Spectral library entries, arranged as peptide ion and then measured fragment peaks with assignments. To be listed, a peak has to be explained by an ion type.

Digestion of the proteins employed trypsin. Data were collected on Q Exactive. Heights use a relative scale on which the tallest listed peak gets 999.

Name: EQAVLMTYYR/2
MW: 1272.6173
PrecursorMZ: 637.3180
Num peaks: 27
101.071 27 Imm-Q
102.055 230 a1+
136.075 84 Imm-Y
143.117 218 internal-AV-CO
158.092 30 y1-NH3+
171.112 78 internal-AV
175.118 247 y1+
185.164 47 internal-VL-CO
200.102 26 internal-QA
213.159 36 internal-VL
240.098 506 b2-H2O+
241.080 59 b2-NH3+
258.108 126 b2+
311.135 291 b3-H2O+
329.145 96 b3+
338.183 33 y2+
410.203 309 b4-H2O+
484.215 47 y3-NH3+
501.243 113 y3+
523.286 52 b5-H2O+
585.265 26 y4-NH3+
602.292 398 y4+
733.333 327 y5+
828.406 28 y6-H2O+
846.416 999 y6+
945.483 380 y7+
1016.520 586 y8+
Estimated probability: 99%